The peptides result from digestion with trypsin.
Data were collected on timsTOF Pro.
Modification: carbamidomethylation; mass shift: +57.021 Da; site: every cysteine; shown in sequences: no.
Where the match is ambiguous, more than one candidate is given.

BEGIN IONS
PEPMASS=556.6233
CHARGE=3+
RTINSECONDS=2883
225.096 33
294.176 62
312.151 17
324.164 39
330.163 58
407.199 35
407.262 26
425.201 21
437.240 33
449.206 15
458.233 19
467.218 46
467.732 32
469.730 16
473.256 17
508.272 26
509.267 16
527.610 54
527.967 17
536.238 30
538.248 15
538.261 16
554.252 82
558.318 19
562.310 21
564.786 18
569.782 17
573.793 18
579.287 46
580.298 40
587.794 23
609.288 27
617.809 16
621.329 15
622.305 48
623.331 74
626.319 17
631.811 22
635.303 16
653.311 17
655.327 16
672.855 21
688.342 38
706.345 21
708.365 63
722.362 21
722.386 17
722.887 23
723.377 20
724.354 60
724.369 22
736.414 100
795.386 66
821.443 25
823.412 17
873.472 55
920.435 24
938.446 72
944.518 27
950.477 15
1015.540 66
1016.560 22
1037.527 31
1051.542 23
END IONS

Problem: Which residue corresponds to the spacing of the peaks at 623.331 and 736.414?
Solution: The spacing of 113.083 matches leucine or isoleucine (L/I), whose residue mass is 113.084.

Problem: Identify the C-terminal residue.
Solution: Lysine [K].

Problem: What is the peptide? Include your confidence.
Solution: SHVTEVAAHLTDLFK [firm]

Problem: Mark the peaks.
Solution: 225.10 (b2); 294.18 (y2); 312.15 (internal VTE-H2O); 324.16 (b3); 330.16 (internal VTE); 407.20 (b4-H2O); 407.26 (y3); 437.24 (y7++); 467.22 (internal HVTE); 508.27 (y9++); 527.61 (y14+++); 536.24 (b5-H2O); 554.25 (b5); 564.79 (b11-H2O++); 573.79 (b11++); 622.31 (b12-H2O++); 623.33 (y5); 635.30 (b6-H2O); 653.31 (b6); 672.86 (y12++); 706.35 (b7-H2O); 722.39 (y13++); 722.89 (y13++ M+1); 724.35 (b7); 736.41 (y6); 795.39 (b8); 873.47 (y7); 944.52 (y8); 1015.54 (y9)